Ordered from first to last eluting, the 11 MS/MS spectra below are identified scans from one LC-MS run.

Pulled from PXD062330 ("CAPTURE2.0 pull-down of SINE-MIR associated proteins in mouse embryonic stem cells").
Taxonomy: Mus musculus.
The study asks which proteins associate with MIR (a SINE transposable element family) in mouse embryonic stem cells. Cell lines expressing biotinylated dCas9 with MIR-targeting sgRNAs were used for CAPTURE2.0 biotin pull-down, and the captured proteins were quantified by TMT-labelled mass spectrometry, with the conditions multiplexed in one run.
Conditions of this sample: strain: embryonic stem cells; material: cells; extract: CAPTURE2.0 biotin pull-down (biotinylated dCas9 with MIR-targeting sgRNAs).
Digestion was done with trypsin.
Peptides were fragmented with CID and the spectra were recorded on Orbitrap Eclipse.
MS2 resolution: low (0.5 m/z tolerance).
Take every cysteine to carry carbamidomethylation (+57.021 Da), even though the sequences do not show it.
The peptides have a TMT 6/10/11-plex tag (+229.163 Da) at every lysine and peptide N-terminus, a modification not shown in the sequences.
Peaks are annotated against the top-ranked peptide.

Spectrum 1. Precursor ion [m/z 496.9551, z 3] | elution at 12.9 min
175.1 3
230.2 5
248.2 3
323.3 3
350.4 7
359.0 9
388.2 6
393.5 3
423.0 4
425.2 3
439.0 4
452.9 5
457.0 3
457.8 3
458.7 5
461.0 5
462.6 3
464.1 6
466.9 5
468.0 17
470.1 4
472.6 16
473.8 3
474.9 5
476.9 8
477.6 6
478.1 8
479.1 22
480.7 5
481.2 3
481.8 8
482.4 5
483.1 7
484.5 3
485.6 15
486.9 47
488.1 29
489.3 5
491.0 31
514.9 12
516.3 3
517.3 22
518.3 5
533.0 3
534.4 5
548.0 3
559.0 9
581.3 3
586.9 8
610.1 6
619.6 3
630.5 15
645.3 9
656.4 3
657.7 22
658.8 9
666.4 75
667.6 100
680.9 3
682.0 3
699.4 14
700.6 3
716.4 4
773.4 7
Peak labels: {"y1+": 175.1, "y4+": 716.4, "y4++": 359.0, "y6++": 486.9, "y8++": 586.9, "b2+": 388.2, "b3+": 517.3, "b4+": 645.3, "b5+": 773.4, "b7++": 479.1, "b8++": 657.7, "y4-NH3+": 699.4, "a3+": 489.3, "precursor-H2O+++": 491.0, "b3+ 13C": 518.3, "y4-NH3+ 13C": 700.6}
Interpretation: SAEQQPSKR
Probability: 99%
Alternative assignments: nothing close
Modifications: only the fixed ones
Molecular formula: C57[13C]8H111N17[15N]2O20
Protein's organism: Mus musculus
Neutral mass: 1487.843 Da
Order not shown by the fragments: P6-S7

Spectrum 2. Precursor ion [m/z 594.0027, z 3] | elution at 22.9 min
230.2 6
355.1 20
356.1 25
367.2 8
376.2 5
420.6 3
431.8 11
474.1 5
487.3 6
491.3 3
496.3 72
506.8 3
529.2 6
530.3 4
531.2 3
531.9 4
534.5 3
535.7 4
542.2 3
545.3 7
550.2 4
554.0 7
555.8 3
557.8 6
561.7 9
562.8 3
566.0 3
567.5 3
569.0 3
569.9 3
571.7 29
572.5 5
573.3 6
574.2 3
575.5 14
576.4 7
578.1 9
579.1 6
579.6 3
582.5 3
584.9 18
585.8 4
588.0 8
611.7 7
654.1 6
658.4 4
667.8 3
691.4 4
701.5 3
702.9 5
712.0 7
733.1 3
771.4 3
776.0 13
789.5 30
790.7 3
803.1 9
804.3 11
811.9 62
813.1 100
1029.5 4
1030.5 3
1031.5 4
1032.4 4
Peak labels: {"y1+": 376.2, "y2++": 367.2, "y3++": 431.8, "y4++": 496.3, "y5++": 554.0, "b3+": 575.5, "b5+": 789.5, "b8++": 702.9, "b3+ 13C": 576.4}
Interpretation: SEEVDEEKK
Probability: 99%
Alternative assignments: nothing close
Modifications: only the fixed ones
Molecular formula: C68[13C]12H133N14[15N]3O27
Protein's organism: Mus musculus
Neutral mass: 1778.986 Da
Order not shown by the fragments: S1-E3

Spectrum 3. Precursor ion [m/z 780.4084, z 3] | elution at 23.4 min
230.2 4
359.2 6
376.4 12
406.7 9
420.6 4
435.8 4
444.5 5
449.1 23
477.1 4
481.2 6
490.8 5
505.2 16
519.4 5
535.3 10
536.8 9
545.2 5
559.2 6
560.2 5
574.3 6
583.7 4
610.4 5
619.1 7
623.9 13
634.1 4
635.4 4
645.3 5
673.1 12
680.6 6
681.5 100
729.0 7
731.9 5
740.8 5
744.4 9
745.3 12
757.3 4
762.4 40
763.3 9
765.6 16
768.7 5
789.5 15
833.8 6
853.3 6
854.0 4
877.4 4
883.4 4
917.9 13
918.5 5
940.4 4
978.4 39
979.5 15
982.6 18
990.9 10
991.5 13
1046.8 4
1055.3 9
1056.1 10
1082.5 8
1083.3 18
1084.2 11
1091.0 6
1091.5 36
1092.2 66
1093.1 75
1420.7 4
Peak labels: {"y1+": 376.4, "y2+": 505.2, "y4+": 762.4, "y5+": 877.4, "y6+": 978.4, "y7+": 1093.1, "y10++": 833.8, "y11++": 883.4, "y12++": 940.4, "y13++": 991.5, "b3+": 574.3, "b6++": 559.2, "b7++": 623.9, "b8++": 681.5, "b9++": 731.9, "b10++": 789.5, "b11++": 853.3, "b12++": 917.9, "b13++": 982.6, "y4-H2O+": 744.4, "y4-NH3+": 745.3, "a4+": 645.3, "b4+ or b8-NH3++": 673.1, "y4+ 13C": 763.3, "y6+ 13C": 979.5}
Interpretation: ETNVSKEDTDQEEK
Probability: 99%
Alternative assignments: nothing close
Modifications: only the fixed ones
Molecular formula: C89[13C]12H166N21[15N]3O38
Protein's organism: Mus musculus
Neutral mass: 2338.203 Da
Order not shown by the fragments: S5-K6

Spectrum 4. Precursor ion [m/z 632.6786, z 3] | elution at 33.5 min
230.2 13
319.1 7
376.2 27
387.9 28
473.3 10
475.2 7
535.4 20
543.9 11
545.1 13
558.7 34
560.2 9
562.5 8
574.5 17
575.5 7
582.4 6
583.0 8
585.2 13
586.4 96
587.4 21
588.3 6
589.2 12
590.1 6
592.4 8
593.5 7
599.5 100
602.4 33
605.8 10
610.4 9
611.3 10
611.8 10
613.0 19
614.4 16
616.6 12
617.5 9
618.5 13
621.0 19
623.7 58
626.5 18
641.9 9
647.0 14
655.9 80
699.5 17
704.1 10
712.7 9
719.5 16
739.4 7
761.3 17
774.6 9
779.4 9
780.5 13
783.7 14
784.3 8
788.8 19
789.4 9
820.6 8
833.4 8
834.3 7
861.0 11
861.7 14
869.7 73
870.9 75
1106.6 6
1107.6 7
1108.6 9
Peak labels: {"y1+": 376.2, "y3+": 586.4, "y4+": 699.5, "y10++": 712.7, "b2+": 473.3, "b3+": 602.4, "b4+": 739.4, "b7++": 535.4, "b8++": 599.5, "b9++": 655.9, "b9-H2O++": 647.0, "y3+ 13C": 587.4}
Interpretation: QDEHSDQQLPLK
Probability: 99%
Alternative assignments: nothing close
Modifications: only the fixed ones
Molecular formula: C76[13C]8H136N20[15N]2O27
Protein's organism: Mus musculus
Neutral mass: 1895.014 Da
Order not shown by the fragments: Q1-D2, S5-Q7, P10-L11

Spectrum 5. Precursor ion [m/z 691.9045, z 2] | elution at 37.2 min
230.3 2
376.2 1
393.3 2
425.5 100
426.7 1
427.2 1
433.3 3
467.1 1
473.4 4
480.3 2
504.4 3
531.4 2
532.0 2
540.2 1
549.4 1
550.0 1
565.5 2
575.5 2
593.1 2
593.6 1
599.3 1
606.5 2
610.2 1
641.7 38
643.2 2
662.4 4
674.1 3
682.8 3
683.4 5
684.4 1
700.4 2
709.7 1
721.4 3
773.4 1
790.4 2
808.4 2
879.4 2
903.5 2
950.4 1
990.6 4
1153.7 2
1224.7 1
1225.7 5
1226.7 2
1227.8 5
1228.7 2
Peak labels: {"y2+": 433.3, "y3+": 504.4, "y5+": 662.4, "y7+": 903.5, "b4+": 721.4, "precursor-H2O++": 682.8}
Interpretation: YSLQSAAGK
Probability: 90%
Alternative assignments: nothing close
Modifications: only the fixed ones
Molecular formula: C56[13C]8H105N13[15N]2O18
Protein's organism: Mus musculus
Neutral mass: 1381.794 Da
Order not shown by the fragments: Y1-S2, L3-Q4, S5-A6, G8-K9

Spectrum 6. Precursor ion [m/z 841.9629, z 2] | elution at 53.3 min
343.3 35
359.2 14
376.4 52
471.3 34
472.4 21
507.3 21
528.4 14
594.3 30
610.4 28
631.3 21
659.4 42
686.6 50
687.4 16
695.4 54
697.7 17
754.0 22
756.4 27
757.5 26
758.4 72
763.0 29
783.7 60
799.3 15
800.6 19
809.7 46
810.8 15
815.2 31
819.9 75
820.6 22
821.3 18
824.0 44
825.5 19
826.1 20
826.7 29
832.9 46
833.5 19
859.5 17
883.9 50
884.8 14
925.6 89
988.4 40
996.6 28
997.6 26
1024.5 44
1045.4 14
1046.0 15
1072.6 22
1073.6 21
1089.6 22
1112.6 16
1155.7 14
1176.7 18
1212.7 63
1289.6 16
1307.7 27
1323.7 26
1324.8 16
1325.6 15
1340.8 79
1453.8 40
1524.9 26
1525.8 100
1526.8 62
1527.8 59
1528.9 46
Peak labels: {"y1+": 376.4, "y2+": 507.3, "y3+": 594.3, "y4+": 695.4, "y6+": 925.6, "y7+": 1024.5, "y8+": 1155.7, "y9+": 1212.7, "y10+": 1340.8, "b1+": 343.3, "b2+": 471.3, "b3+": 528.4, "b4+": 659.4, "b5+": 758.4, "b6+": 859.5, "b7+": 988.4, "b8+": 1089.6, "b9+": 1176.7, "b10+": 1307.7, "y1-NH3+": 359.2, "y10-NH3+": 1323.7, "b8-NH3+": 1072.6, "b10-H2O+": 1289.6, "a4+": 631.3, "precursor-H2O++": 832.9, "y10-NH3+ 13C": 1324.8}
Interpretation: LQGMVTETSMK
Probability: 99%
Alternative assignments: nothing close
Modifications: only the fixed ones
Molecular formula: C66[13C]8H129N15[15N]2O22S2
Protein's organism: Mus musculus
Neutral mass: 1681.911 Da
Order not shown by the fragments: none

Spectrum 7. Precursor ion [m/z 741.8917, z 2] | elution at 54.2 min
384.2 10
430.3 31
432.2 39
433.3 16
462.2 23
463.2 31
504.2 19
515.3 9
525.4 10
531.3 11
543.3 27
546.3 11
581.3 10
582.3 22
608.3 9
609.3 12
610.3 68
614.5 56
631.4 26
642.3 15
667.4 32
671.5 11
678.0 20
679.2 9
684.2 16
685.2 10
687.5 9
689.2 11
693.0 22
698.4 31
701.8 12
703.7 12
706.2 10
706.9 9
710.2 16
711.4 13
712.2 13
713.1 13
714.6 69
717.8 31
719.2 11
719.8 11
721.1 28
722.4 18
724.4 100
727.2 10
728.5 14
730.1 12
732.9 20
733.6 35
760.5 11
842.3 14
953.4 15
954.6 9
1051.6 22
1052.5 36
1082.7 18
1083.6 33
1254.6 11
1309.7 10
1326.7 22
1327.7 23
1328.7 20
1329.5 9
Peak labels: {"y5+": 642.3, "y8+": 1051.6, "b2+": 432.2, "b3+": 531.3, "b7+": 1082.7, "y3-NH3+": 384.2, "precursor-H2O++": 732.9, "b2+ 13C": 433.3}
Interpretation: SDVFYLQPER
Probability: 90%
Alternative assignments: nothing close
Modifications: only the fixed ones
Molecular formula: C65[13C]4H104N15[15N]O20
Protein's organism: Mus musculus
Neutral mass: 1481.769 Da
Order not shown by the fragments: S1-D2, F4-Y5, L6-Q7, P8-R10

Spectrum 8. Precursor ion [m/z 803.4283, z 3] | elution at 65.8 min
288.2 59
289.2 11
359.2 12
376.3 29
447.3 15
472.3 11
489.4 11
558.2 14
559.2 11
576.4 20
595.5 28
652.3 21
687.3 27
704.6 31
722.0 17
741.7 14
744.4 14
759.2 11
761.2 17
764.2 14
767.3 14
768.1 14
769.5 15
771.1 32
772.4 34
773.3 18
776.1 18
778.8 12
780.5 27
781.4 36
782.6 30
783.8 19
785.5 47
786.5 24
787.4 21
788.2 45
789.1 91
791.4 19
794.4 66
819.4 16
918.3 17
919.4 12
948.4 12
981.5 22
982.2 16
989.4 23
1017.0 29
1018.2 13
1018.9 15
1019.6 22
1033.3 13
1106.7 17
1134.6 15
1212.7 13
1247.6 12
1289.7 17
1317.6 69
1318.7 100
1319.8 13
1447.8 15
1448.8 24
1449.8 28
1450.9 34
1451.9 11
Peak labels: {"y1+": 376.3, "y2+": 447.3, "y3+": 576.4, "y4+": 704.6, "y6+": 948.4, "y8+": 1106.7, "b9++": 595.5, "b17++": 1017.0, "b12-H2O++": 722.0, "y5+ or y13++": 819.4, "y7+ or b7+": 1019.6}
Interpretation: SIQTICSGLLSAEDQEAK
Probability: 99%
Alternative assignments: nothing close
Modifications: only the fixed ones
Molecular formula: C96[13C]8H176N24[15N]2O36S
Protein's organism: Mus musculus
Neutral mass: 2407.263 Da
Order not shown by the fragments: S1-L9, S11-A12, E13-D14

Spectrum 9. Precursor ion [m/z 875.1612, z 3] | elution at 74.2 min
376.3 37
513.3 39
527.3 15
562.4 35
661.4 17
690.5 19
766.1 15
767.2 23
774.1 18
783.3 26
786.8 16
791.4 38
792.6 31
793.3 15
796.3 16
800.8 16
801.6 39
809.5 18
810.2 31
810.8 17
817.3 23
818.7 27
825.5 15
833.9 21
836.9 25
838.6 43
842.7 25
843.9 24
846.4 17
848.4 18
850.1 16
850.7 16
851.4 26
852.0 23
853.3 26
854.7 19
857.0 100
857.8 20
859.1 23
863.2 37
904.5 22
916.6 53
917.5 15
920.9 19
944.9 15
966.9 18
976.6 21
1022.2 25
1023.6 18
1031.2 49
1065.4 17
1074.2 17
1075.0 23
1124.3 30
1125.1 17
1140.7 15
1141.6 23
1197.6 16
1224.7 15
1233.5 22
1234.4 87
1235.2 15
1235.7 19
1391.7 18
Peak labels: {"y1+": 376.3, "y5+": 1140.7, "y9++": 800.8, "y11++": 920.9, "y15++": 1141.6, "b3+": 527.3, "b15++": 1124.3, "y4++ or b7++": 513.3}
Interpretation: LALQQLQAQMEDYKEK
Probability: 90%
Alternative assignments: nothing close
Modifications: only the fixed ones
Molecular formula: C108[13C]12H198N25[15N]3O34S
Protein's organism: Mus musculus
Neutral mass: 2622.462 Da
Order not shown by the fragments: A2-L3, L6-Q7, A8-E11, D12-E15

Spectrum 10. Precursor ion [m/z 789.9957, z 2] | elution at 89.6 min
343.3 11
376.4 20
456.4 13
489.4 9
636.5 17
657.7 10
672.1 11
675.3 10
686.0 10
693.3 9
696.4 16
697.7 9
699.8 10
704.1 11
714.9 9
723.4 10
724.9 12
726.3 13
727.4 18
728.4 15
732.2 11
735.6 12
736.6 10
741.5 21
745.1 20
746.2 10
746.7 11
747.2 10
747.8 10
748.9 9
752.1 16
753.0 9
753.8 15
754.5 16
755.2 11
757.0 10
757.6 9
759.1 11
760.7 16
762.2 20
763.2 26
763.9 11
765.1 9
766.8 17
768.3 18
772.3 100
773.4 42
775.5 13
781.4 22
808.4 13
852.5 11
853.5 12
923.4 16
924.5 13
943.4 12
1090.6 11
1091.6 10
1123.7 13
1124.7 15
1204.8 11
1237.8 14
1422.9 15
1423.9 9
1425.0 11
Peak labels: {"y1+": 376.4, "y2+": 489.4, "y3+": 636.5, "y5+": 852.5, "y6+": 923.4, "y8+": 1123.7, "b1+": 343.3, "b2+": 456.4, "b5+": 727.4, "b8+": 1090.6}
Interpretation: LLSLASEFLK
Probability: 99%
Alternative assignments: nothing close
Modifications: only the fixed ones
Molecular formula: C69[13C]8H129N13[15N]2O19
Protein's organism: Mus musculus
Neutral mass: 1577.977 Da
Order not shown by the fragments: S3-L4, S6-E7

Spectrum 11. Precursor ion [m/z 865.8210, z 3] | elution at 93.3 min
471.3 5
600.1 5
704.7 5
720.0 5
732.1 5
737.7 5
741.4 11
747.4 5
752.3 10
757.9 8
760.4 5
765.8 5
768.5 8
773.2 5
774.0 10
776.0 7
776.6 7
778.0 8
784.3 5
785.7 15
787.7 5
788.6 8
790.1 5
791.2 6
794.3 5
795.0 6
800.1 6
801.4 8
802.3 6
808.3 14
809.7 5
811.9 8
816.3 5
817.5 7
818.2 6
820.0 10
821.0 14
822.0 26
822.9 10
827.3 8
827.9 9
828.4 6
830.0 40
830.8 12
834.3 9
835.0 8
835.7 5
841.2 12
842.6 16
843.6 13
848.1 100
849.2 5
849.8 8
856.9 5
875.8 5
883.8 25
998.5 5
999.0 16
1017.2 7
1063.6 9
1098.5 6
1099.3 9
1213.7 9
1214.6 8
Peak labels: {"y4+": 471.3, "y5+": 600.1, "y7+": 841.2, "y14++": 822.0, "b6+": 741.4, "b10+": 1213.7, "b14++": 842.6, "b17++": 999.0, "b10+ 13C": 1214.6}
Interpretation: VGAGNLPDFLPFLLAQIEAQPR
Probability: 90%
Alternative assignments: nothing close
Modifications: only the fixed ones
Molecular formula: C118[13C]4H192N29[15N]O32
Protein's organism: Mus musculus
Neutral mass: 2594.441 Da
Order not shown by the fragments: V1-L6, P7-D8, F9-L10, P11-L14, Q16-I17, A19-R22